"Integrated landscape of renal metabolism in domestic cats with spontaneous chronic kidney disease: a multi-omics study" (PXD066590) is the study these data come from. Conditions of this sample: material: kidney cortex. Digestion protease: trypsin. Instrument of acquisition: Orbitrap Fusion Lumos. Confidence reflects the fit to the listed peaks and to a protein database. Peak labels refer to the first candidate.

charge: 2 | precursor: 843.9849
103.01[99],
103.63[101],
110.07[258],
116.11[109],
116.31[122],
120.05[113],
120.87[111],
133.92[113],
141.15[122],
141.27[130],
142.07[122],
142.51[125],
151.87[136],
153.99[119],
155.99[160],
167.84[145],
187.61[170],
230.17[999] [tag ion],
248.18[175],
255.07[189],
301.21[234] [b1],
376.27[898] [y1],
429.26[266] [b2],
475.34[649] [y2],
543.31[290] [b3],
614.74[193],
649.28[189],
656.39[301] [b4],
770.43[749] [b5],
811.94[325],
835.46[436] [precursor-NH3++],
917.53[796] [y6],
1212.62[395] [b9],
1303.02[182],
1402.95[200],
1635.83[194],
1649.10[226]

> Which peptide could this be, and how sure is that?
(tmt)-AQNLNPMVDVK(tmt)
Confidence in the match: 0.99

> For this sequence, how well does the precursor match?
With a calculated m/z of 843.9843, the error comes to +0.7 ppm.

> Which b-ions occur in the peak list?
b1, b2, b3, b4, b5 and b9.

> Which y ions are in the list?
y1, y2 and y6.

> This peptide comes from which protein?
SUMO-activating enzyme subunit 1 (SAE1, A0ABI8AEC6), residues 99 to 109.